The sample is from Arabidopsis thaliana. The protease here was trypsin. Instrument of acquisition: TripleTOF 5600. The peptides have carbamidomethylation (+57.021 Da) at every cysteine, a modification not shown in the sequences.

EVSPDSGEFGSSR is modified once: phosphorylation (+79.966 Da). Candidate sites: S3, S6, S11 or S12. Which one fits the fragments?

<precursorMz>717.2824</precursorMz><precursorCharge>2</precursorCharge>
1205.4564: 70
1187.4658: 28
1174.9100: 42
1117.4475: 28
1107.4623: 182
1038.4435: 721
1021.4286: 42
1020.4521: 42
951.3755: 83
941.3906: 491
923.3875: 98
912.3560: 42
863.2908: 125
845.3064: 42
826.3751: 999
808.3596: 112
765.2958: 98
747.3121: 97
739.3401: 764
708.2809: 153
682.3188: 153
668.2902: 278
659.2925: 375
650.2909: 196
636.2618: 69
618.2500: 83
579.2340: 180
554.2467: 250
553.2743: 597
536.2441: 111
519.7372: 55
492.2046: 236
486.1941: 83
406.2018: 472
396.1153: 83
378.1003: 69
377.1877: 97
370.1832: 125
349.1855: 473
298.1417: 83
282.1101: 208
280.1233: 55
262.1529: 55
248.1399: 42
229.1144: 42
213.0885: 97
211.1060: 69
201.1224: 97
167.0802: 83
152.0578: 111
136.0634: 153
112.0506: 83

Modification at S3 explains y8 at 826.3751, y9 at 941.3906 and y10 at 1038.4435; modification at S6 does not. y7 at 739.3401, y8 at 826.3751 and y10 at 1038.4435 will fit S3 but will not fit S11. Fits S3, not S12: y7 at 739.3401, y8 at 826.3751 and y10 at 1038.4435. Site assignment: S3 (EVS[+79.9663]PDSGEFGSSR).

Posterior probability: 99%
Peaks accounted for: 201.1224 is a2 | 211.1060 is b2-H2O | 213.0885 is int. PD | 229.1144 is b2 | 262.1529 is y2 | 298.1417 is b3-H3PO4 | 349.1855 is y3 | 378.1003 is b3-H2O | 396.1153 is b3 | 406.2018 is y4 | 519.7372 is y10²⁺ | 536.2441 is y5-NH3 | 553.2743 is y5 | 554.2467 is y11-H3PO4²⁺ | 668.2902 is precursor-H3PO4²⁺ | 682.3188 is y6 | 708.2809 is precursor-H2O²⁺ | 739.3401 is y7 | 808.3596 is y8-H2O | 826.3751 is y8 | 863.2908 is b8-H2O | 923.3875 is y9-H2O | 941.3906 is y9 | 1020.4521 is y10-H2O | 1021.4286 is y10-NH3 | 1038.4435 is y10 | 1107.4623 is y11-H3PO4 | 1205.4564 is y11